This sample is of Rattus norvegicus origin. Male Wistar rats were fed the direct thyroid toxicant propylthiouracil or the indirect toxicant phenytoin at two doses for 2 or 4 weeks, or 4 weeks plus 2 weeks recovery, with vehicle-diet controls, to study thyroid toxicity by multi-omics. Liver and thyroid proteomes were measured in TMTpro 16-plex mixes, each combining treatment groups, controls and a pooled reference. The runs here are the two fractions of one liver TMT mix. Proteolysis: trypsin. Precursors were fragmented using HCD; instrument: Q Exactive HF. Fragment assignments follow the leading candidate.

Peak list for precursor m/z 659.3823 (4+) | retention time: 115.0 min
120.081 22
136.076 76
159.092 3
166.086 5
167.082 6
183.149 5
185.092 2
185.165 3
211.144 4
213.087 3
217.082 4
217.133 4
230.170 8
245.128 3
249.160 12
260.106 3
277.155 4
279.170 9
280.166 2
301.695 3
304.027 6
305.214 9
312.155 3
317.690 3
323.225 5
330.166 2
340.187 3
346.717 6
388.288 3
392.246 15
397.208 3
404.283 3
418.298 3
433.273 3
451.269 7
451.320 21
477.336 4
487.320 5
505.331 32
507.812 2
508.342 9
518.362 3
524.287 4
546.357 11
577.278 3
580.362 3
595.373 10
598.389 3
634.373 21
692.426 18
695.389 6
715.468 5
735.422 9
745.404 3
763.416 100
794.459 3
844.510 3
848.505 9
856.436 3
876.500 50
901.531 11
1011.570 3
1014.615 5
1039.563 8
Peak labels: 305.214 intact tag, 312.155 int. SEL-H2O, 330.166 int. SEL, 340.187 int. PLE, 346.717 y4++, 392.246 b1, 397.208 int. PLEG, 451.320 y1, 477.336 a2, 487.320 b2-H2O, 505.331 b2, 508.342 y2, 595.373 y3, 692.426 y4, 715.468 b4, 844.510 b5, 901.531 b6, 1014.615 b7
Leading candidate: [+304.2071]-SIPLEGLVQSELMQLPSGK[+304.2071] (confidence 99%)
PTMs: a TMTpro tag on the N-terminus and a TMTpro tag on K19; Elemental formula: C105[13C]14H202N24[15N]4O35S; Precursor mass error: +1.6 ppm; Explained intensity: 26%; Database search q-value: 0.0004; Stretches of unproven order: P3-L4, V8-L15